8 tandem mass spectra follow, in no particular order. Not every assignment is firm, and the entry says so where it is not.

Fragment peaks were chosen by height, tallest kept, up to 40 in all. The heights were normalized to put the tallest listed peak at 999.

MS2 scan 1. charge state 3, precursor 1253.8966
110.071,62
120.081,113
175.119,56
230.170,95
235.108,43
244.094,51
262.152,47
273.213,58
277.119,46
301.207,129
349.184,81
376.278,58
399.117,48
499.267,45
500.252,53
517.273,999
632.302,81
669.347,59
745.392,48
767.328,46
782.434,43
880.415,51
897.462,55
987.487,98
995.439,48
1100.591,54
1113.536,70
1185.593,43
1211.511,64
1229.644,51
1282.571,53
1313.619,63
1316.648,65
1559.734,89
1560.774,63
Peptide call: (+229.16)-APSS(+79.97)DLDTDAEGDDFELLDQSELNQLDPASSR - 50%; (+229.16)-APS(+79.97)SDLDTDAEGDDFELLDQSELNQLDPASSR - 50%
The peaks do not settle the modification site.
Measured neutral mass: 3758.668 Da
Interpreted peaks (top candidate): imm(F) at 120.081 | y1 at 175.119 | tag ion at 230.170 | internal DQ at 244.094 | y2 at 262.152 | a1 at 273.213 | internal FE at 277.119 | b1 at 301.207 | y3 at 349.184 | y5-18 at 499.267 | y5-17 at 500.252 | y5 at 517.273 | y6 at 632.302 | b5-98 at 669.347 | y7 at 745.392 | b5 at 767.328 | b6-98 at 782.434 | b6 at 880.415 | b7-98 at 897.462 | y9 at 987.487 | b7 at 995.439 | b9-98 at 1113.536 | b9 at 1211.511 | b11-98 at 1313.619 | y12 at 1316.648 | y14 at 1559.734

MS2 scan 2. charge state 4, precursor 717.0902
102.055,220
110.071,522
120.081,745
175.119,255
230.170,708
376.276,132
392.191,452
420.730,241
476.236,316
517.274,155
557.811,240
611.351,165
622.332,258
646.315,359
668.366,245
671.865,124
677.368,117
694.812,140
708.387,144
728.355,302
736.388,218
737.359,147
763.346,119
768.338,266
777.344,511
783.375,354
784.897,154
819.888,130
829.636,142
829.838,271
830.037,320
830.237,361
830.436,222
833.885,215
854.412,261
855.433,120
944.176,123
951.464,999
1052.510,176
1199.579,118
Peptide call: (+229.16)-NSSPRS(+79.97)PTNSSEIFTPAHEENVR - 35%; (+229.16)-NSS(+79.97)PRSPTNSSEIFTPAHEENVR - 25%; (+229.16)-NS(+79.97)SPRSPTNSSEIFTPAHEENVR - 25%
The peaks do not settle the modification site.
Measured neutral mass: 2864.332 Da
Interpreted peaks (top candidate): imm(E) at 102.055 | imm(H) at 110.071 | imm(F) at 120.081 | y1 at 175.119 | tag ion at 230.170 | y6^2 at 392.191 | b6-98^2 at 420.730 | y8^2 at 476.236 | y4 at 517.274 | y5 at 646.315 | b12-98^2 at 728.355 | b12-18^2 at 768.338 | b12^2 at 777.344 | y6 at 783.375 | b13-98^2 at 784.897 | b13^2 at 833.885 | y7 at 854.412 | y8 at 951.464 | y9 at 1052.510 | y10 at 1199.579

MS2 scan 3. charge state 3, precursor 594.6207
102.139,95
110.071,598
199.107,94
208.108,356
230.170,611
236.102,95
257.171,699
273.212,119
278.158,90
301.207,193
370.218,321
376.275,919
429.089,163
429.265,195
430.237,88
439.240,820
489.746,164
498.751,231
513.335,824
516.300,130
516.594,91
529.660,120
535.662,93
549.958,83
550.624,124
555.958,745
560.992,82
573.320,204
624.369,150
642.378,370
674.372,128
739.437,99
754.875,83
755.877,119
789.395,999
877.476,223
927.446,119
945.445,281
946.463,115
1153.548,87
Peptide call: (+229.16)-AQSGTDSS(+79.97)PEHK(+229.16) - 65%; (+229.16)-AQSGTDS(+79.97)SPEHK(+229.16) - 30%
The peaks do not settle the modification site.
Measured neutral mass: 1780.840 Da
Interpreted peaks (top candidate): imm(H) at 110.071 | tag ion at 230.170 | y2^2 at 257.171 | a1 at 273.212 | b1 at 301.207 | y4^2 at 370.218 | y1 at 376.275 | b2 at 429.265 | y2 at 513.335 | b3 at 516.300 | b4 at 573.320 | y3-18 at 624.369 | y3 at 642.378 | b5 at 674.372 | y4 at 739.437 | b6 at 789.395 | b8-98 at 945.445

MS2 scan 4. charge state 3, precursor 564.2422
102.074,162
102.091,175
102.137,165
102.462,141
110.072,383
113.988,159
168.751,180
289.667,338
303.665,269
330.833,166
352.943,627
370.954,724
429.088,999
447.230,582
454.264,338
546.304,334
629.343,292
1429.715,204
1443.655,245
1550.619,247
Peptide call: (+229.16)-SHS(+79.97)M(+15.99)ETM(+15.99)VGSQR - 55%; (+229.16)-SHSM(+15.99)ET(+79.97)M(+15.99)VGSQR - 25%; (+229.16)-S(+79.97)HSM(+15.99)ETM(+15.99)VGSQR - 5%
The peaks do not settle the modification site.
Measured neutral mass: 1689.705 Da
Interpreted peaks (top candidate): imm(H) at 110.072 | y4 at 447.230 | b2 at 454.264 | y5 at 546.304

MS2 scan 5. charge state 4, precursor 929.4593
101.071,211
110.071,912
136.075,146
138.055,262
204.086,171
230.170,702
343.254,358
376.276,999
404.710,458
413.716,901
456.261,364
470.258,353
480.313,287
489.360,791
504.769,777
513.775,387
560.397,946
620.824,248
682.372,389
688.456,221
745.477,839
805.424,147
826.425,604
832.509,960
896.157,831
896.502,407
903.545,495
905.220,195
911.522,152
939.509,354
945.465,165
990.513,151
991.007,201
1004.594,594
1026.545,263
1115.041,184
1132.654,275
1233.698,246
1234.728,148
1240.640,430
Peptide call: (+229.16)-LHSDSGISVDSQS(+79.97)LHDQQTHTQTASGQALK(+229.16) - 60%; (+229.16)-LHSDSGISVDS(+79.97)QSLHDQQTHTQTASGQALK(+229.16) - 35%
The peaks do not settle the modification site.
Measured neutral mass: 3713.808 Da
Interpreted peaks (top candidate): imm(Q) at 101.071 | imm(H) at 110.071 | tag ion at 230.170 | b1 at 343.254 | y1 at 376.276 | b6-18^2 at 404.710 | b6^2 at 413.716 | b7^2 at 470.258 | b2 at 480.313 | y2 at 489.360 | b8-18^2 at 504.769 | b8^2 at 513.775 | y3 at 560.397 | b10^2 at 620.824 | b4 at 682.372 | y4 at 688.456 | y5 at 745.477 | b6 at 826.425 | y6 at 832.509 | y7 at 903.545 | b7 at 939.509 | b16-98^2 at 945.465 | y16^2 at 990.513 | y16^2 iso1 at 991.007 | y8 at 1004.594 | b8 at 1026.545 | y9 at 1132.654 | y10 at 1233.698 | b10 at 1240.640

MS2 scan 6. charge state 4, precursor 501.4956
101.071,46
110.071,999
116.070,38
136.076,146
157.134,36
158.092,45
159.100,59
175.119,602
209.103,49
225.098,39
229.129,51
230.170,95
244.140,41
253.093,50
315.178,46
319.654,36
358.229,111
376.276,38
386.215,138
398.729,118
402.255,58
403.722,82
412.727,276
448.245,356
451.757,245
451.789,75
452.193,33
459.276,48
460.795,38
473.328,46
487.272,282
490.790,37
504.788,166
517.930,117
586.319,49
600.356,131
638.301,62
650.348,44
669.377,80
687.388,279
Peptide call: (+229.16)-EAAVSHAGS(+79.97)MHRERR - 85%; (+229.16)-EAAVS(+79.97)HAGSMHRERR - 5%
The peaks do not settle the modification site.
Monoisotopic mass: 2001.9519 Da
Measured neutral mass: 2001.953 Da
Interpreted peaks (top candidate): imm(H) at 110.071 | y1-17 at 158.092 | y1 at 175.119 | internal HA at 209.103 | internal SH at 225.098 | tag ion at 230.170 | a2 at 402.255 | b6-18^2 at 403.722 | b6^2 at 412.727 | b7^2 at 448.245 | b4 at 600.356 | b5-18 at 669.377 | b5 at 687.388

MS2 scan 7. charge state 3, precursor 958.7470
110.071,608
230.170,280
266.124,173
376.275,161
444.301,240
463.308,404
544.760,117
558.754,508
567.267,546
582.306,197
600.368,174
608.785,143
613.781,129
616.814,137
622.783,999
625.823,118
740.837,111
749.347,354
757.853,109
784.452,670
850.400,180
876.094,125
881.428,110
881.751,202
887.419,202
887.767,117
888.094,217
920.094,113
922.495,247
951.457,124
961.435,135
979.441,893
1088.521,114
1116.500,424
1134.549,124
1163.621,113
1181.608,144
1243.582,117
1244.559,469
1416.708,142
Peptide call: (+229.16)-DSSTETEHQPSS(+79.97)PGSSS(+79.97)PSHSK(+229.16) - 70%; (+229.16)-DSSTETEHQPS(+79.97)SPGSSS(+79.97)PSHSK(+229.16) - 15%; (+229.16)-DSSTETEHQPSS(+79.97)PGSS(+79.97)SPSHSK(+229.16) - 5%
The peaks do not settle the modification site.
Measured neutral mass: 2873.219 Da
Interpreted peaks (top candidate): imm(H) at 110.071 | tag ion at 230.170 | internal HQ at 266.124 | y1 at 376.275 | y2 at 463.308 | b8^2 at 558.754 | y3 at 600.368 | b9-18^2 at 613.781 | b9^2 at 622.783 | b5 at 749.347 | y5 at 784.452 | b6 at 850.400 | y6 at 951.457 | b7-18 at 961.435 | b7 at 979.441 | b8 at 1116.500 | y10-98 at 1181.608 | b9 at 1244.559

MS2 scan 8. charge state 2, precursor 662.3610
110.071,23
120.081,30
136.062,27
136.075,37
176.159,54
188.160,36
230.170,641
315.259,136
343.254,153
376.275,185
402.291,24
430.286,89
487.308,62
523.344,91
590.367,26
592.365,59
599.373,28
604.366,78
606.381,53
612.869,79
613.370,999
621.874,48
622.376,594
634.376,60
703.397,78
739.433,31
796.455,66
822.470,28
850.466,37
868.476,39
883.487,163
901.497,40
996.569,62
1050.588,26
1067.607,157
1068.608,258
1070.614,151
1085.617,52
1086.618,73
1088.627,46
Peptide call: (+229.16)-LSGFS(+79.97)FK(+229.16) - 99%
Monoisotopic mass: 1322.7041 Da
Measured neutral mass: 1322.707 Da
Interpreted peaks: imm(F) at 120.081 | tag ion at 230.170 | a1 at 315.259 | b1 at 343.254 | y1 at 376.275 | a2 at 402.291 | b2 at 430.286 | b3 at 487.308 | y2 at 523.344 | y3-98 at 592.365 | a4 at 606.381 | prec-98^2 at 613.370 | b4 at 634.376 | b5-98 at 703.397 | y4-98 at 739.433 | y5-98 at 796.455 | b6-98 at 850.466 | y6-98 at 883.487

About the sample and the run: The sample is from Rattus norvegicus. RIPA lysis, TCEP reduction, iodoacetamide alkylation, methanol/chloroform precipitation, trypsin/LysC digestion, TMT10plex labelling and pooling, TiO2 phosphopeptide enrichment; nano RP-LC MS/MS on an LTQ Orbitrap Elite with C18 PepMap columns. The peptides come from proteins digested with trypsin. The experiment used LTQ Orbitrap Elite as its mass spectrometer.